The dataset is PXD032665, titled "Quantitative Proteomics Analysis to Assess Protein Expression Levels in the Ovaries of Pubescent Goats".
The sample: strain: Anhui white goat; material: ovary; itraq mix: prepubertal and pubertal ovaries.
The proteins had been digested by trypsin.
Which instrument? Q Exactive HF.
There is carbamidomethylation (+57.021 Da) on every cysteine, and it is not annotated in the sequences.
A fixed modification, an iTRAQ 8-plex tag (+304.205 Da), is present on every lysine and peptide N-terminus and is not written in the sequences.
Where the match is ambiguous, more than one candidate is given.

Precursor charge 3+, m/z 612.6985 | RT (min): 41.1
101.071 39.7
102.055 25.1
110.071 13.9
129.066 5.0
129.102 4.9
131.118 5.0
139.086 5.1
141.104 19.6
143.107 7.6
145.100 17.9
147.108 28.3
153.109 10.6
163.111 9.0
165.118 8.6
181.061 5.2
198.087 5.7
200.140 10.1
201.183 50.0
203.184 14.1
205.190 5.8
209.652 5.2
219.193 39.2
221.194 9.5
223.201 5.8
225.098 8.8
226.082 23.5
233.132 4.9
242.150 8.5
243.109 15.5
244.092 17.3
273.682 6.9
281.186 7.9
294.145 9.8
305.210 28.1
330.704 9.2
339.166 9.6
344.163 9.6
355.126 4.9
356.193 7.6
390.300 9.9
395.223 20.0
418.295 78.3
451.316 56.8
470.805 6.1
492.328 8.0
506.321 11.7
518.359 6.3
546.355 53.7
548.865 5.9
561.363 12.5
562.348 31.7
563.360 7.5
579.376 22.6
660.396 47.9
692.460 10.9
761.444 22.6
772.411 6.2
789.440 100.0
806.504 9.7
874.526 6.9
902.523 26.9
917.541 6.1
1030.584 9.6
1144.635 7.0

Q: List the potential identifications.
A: LQNEIQNLQK
ID confidence: 99%

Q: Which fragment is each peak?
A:
b4	789.440
b1	418.295
y1	451.316
b2	546.355
b3	660.396
Q immonium	101.071
y2-NH3	562.348
cleaved tag	305.210
b5	902.523
E immonium	102.055
int. NE-H2O	226.082
y2	579.376
a4	761.444
int. NE	244.092
int. QN	243.109
y2-H2O	561.363
y3	692.460
a1	390.300
y4	806.504
b6	1030.584
int. IQ	242.150
int. IQN	356.193
b7	1144.635
a5	874.526
a2	518.359
b4-NH3	772.411
y5-NH3	917.541